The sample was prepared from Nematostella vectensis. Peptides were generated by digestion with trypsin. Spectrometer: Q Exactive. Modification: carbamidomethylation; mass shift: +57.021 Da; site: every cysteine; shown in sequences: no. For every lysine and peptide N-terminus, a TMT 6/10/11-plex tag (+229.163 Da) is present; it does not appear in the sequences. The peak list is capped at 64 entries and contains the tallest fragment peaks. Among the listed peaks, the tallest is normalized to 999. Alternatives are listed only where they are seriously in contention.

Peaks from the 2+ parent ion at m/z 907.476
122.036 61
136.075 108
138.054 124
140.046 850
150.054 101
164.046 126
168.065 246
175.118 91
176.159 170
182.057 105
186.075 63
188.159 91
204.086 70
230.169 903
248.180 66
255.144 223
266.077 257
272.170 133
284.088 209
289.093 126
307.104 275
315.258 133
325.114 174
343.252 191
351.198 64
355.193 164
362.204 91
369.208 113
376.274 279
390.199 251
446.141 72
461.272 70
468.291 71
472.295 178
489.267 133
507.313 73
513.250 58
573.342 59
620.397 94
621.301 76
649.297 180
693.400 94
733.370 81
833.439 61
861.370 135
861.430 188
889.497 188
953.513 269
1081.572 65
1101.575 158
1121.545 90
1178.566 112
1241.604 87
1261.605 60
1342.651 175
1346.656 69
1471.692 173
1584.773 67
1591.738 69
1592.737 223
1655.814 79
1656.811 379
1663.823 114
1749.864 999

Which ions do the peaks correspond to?
  175.118 y1 +R
  272.170 y2 +P
  468.291 y4 +PV
  693.400 y7 +GPA
  953.513 y9 +PY
  1081.572 y10 +Q
  1241.604 y11 +C
  621.301 y11^2
  1342.651 y12 +T
  1471.692 y13 +E
  343.252 b1 +L
  472.295 b2 +E
  573.342 b3 +T
  733.370 b4 +C
  861.430 b5 +Q
  1121.545 b7 +PY
  1178.566 b8 +G
  1346.656 b10 +PA
  255.144 y2-NH3
  315.258 a1
  833.439 a5
  136.075 imm(Y)
  230.169 tag ion

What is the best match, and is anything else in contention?
* LETCQPYGPAPVPR, 99%

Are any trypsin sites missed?
None were missed.

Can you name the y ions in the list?
y1, y2, y4, y7, y9, y10, y11, y12 and y13.

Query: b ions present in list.
b1, b2, b3, b4, b5, b7, b8 and b10.

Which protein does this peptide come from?
Uncharacterized protein (NEMVEDRAFT_v1g246962, A7SRM2), residues 163 to 176.